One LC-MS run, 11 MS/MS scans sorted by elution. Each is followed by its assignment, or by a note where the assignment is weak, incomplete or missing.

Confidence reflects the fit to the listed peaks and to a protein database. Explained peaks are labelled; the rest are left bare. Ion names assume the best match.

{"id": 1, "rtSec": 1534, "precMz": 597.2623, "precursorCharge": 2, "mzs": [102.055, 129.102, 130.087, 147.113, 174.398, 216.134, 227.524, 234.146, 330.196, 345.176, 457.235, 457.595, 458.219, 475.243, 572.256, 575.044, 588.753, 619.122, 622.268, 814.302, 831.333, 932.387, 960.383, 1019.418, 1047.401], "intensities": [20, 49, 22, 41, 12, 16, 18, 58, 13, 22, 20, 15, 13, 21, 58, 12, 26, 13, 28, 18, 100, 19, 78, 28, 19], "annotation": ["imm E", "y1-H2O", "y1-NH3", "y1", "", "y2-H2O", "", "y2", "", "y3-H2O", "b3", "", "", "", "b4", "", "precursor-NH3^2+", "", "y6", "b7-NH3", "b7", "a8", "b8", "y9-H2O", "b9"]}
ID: RWNN(+0.98)GSDESK
Chance of being right: 98%
Runners-up: none
Precursor mass error: -0.7 ppm

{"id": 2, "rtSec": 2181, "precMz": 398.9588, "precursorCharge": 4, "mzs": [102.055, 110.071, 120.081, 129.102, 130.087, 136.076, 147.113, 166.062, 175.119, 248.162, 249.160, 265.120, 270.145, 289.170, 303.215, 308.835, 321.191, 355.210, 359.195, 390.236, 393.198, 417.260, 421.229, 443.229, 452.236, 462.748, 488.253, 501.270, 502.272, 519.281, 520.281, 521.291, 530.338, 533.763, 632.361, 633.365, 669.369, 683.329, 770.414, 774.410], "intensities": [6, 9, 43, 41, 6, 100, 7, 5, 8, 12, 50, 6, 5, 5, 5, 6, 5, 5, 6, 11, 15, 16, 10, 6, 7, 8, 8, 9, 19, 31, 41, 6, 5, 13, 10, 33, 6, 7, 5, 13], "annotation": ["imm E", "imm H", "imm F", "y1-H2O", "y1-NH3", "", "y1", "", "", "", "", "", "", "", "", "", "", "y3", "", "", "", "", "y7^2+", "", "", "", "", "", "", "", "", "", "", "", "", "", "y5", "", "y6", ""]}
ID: FKESLM(+15.99)ATEK(+57.02)HAK
Chance of being right: 35%
Runners-up: none

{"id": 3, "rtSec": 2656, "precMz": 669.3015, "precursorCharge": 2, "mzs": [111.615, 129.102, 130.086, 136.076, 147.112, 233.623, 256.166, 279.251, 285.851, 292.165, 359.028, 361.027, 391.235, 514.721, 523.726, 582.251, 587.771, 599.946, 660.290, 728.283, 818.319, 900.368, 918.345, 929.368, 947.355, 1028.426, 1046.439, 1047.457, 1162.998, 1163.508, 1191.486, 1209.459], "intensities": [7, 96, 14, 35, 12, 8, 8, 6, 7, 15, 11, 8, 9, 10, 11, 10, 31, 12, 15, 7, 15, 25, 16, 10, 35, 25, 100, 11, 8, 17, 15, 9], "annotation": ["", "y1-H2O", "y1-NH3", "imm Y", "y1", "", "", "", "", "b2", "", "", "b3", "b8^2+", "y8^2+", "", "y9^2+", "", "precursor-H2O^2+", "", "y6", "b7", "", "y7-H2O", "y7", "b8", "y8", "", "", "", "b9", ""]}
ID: YKVENEDQYK + a sodium ion in place of a proton (+21.982 Da) (site open)
Chance of being right: 90%
Runners-up: none

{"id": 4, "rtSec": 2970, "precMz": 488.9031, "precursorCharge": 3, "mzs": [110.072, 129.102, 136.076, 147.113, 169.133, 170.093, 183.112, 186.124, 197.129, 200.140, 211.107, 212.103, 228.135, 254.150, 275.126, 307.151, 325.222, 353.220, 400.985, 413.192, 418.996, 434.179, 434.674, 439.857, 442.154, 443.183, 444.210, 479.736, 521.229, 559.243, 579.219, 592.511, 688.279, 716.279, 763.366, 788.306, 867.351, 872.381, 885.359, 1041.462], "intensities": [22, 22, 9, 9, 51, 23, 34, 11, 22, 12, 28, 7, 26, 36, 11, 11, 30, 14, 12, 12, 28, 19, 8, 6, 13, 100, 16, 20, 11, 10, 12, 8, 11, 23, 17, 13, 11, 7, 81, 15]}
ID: not identified

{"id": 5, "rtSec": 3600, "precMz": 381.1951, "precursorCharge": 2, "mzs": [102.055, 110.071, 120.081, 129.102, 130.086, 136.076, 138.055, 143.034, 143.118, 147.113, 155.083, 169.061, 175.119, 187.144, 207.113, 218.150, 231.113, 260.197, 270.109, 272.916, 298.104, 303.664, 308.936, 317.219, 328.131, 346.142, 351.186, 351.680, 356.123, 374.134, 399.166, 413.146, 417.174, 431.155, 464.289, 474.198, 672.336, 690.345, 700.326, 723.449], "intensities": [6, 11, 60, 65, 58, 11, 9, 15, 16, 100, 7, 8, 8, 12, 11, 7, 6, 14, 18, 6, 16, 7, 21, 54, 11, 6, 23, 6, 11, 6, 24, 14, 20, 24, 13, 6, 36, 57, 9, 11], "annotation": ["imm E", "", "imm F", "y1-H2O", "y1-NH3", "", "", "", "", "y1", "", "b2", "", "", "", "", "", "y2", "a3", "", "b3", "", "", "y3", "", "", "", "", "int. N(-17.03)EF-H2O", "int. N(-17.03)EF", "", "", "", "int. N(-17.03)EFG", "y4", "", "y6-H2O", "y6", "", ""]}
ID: AN(-17.03)EFGIK
Chance of being right: 75%
Runners-up: none

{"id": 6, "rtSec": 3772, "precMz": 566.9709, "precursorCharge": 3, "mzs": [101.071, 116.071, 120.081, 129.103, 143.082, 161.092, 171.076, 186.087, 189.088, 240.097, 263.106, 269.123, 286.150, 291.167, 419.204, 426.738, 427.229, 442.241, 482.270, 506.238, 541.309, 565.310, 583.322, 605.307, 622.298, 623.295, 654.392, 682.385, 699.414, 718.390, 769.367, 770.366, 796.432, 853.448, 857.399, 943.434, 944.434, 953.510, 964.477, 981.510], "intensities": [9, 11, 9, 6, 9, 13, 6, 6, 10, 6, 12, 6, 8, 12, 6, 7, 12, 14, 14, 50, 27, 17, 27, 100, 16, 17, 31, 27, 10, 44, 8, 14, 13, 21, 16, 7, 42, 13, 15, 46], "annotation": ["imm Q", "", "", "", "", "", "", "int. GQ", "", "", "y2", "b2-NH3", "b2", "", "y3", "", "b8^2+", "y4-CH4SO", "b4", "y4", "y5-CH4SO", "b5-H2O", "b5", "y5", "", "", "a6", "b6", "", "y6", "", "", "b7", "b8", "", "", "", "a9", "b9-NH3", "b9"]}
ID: ERPVTVNGQIVSRPM(+15.99)
Chance of being right: 98%
Runners-up: none
Precursor mass error: +1.5 ppm

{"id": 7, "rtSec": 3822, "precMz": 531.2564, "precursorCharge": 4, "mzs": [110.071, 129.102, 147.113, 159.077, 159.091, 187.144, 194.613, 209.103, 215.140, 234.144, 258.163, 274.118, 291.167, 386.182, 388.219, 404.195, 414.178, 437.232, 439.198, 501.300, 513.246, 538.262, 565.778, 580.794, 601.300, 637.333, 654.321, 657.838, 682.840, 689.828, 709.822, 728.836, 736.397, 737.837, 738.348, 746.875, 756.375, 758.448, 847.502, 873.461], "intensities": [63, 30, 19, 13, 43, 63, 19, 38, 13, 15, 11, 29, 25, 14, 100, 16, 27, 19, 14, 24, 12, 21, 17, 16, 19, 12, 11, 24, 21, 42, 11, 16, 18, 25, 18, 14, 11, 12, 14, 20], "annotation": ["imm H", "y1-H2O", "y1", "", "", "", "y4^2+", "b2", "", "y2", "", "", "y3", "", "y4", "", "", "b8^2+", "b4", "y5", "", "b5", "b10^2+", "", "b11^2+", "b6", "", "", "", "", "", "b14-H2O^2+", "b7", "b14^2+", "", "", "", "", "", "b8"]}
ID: HATEVVVHPC(+57.02)ATN(+0.98)GM(+15.99)LPGSK
Chance of being right: 90%
Runners-up: none
Precursor mass error: -0.9 ppm

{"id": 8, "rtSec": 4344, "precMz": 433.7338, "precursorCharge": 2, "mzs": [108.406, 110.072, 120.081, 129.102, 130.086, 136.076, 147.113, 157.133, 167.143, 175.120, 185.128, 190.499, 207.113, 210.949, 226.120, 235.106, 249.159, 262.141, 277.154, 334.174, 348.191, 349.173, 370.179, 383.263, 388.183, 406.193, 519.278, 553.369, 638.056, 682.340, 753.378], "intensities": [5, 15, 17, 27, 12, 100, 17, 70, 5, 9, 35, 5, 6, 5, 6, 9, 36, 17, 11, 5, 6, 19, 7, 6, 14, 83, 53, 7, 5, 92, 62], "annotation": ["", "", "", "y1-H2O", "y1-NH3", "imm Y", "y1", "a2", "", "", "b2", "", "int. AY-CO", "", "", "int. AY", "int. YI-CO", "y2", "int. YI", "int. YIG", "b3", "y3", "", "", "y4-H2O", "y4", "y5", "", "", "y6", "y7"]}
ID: LAYIGSDK
Chance of being right: 99%
Runners-up: none
Precursor mass error: -1.7 ppm

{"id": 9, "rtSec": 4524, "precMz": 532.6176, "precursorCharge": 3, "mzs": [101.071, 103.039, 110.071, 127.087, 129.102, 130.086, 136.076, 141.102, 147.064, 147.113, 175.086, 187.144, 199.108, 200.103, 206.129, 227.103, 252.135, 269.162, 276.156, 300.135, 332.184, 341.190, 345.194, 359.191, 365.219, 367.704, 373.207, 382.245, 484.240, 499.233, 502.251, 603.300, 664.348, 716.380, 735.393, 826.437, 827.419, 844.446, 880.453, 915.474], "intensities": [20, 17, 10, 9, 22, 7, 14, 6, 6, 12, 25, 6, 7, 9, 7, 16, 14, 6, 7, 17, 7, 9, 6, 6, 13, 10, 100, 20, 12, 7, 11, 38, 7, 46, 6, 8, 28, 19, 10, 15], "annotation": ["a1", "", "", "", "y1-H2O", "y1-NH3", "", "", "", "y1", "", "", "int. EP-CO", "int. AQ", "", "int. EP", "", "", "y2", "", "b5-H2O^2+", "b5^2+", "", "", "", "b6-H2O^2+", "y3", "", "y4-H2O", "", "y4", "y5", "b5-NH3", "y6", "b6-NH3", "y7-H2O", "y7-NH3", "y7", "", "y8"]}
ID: QK(+27.99)LPWAQLTEPEK
Chance of being right: 55%
Runners-up: (+27.99)-QKLPWAQLTEPEK (prob. 20%)
The fragments leave the site open.

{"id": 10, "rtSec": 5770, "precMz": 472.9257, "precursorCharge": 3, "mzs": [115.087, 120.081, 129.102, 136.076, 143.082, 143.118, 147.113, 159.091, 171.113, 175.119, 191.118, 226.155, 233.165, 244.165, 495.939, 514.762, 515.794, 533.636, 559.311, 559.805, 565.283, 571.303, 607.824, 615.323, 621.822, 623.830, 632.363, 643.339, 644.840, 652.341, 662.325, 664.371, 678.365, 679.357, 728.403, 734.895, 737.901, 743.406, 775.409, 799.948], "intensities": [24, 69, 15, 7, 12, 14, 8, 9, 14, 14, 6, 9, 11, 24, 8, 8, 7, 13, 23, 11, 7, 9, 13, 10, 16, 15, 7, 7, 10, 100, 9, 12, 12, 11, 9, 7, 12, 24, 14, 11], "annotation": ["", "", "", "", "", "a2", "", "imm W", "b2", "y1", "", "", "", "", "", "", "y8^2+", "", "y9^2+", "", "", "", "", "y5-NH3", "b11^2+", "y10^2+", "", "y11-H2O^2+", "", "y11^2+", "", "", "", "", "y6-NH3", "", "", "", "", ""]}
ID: IGESWVITE(+14.02)GRR
Chance of being right: 25%
Runners-up: IGESWVITEGR(+14.02)R (prob. 15%)
The fragments leave the site open.

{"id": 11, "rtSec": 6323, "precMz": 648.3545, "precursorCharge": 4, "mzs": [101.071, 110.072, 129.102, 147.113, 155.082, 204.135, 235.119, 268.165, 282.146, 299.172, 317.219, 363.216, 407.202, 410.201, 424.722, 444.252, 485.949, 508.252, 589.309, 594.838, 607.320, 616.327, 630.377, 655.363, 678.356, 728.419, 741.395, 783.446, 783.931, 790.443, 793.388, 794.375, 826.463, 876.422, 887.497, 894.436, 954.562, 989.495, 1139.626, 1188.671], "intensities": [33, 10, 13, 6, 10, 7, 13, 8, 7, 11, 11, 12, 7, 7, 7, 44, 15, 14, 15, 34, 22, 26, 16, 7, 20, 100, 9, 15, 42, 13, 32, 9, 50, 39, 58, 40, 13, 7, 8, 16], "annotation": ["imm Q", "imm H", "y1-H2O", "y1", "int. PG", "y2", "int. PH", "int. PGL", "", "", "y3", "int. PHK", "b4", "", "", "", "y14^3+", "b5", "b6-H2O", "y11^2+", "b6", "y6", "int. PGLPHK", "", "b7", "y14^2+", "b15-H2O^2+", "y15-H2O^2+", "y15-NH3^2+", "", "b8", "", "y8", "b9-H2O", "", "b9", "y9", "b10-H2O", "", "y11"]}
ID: (+27.99)-AVAHTVADTLQPGLPHKPLPSDLGK
Chance of being right: 70%
Runners-up: none

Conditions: The sample is from Saccharomyces cerevisiae. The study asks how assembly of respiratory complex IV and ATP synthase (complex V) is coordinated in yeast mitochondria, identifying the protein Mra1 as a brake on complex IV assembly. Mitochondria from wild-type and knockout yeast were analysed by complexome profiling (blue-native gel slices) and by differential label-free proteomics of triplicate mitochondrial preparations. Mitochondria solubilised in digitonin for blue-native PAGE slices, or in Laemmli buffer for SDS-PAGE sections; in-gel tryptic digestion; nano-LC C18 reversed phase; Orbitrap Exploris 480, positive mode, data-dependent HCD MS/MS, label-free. Conditions of this sample: material: mitochondria. The digesting enzyme was trypsin. Instrument used: Orbitrap Exploris 480.